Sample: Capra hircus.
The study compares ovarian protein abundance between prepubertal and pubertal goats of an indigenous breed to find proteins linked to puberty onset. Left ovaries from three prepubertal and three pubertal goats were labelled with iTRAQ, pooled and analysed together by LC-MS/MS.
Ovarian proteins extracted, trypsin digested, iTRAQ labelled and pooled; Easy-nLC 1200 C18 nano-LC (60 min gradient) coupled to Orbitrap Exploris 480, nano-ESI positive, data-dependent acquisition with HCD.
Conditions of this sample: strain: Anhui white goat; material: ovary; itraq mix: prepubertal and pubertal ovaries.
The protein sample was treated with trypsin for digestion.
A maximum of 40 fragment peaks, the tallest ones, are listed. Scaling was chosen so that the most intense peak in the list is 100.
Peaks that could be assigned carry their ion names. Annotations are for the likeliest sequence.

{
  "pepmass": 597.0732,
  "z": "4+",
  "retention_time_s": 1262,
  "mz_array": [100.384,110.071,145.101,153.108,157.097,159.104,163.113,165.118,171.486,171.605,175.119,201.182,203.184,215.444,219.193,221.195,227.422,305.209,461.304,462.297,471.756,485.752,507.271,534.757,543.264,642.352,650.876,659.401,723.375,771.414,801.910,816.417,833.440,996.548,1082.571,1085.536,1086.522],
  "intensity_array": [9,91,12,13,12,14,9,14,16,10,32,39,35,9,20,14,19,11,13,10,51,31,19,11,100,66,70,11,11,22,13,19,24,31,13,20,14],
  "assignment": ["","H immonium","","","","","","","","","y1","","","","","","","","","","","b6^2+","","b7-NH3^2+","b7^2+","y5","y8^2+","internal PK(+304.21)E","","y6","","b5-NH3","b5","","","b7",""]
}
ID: (+304.21)-RGEEGHDPK(+304.21)EPEQLR [0.90]
Chemical formula: C87[13C]14H165N31[15N]2O33; Precursor mass error: -0.9 ppm; Matched intensity: 54%; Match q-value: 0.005; Protein's organism: Capra hircus; Measured neutral mass: 2384.264 Da; Stretches of unproven order: R1-G5, P8-K9, P11-L14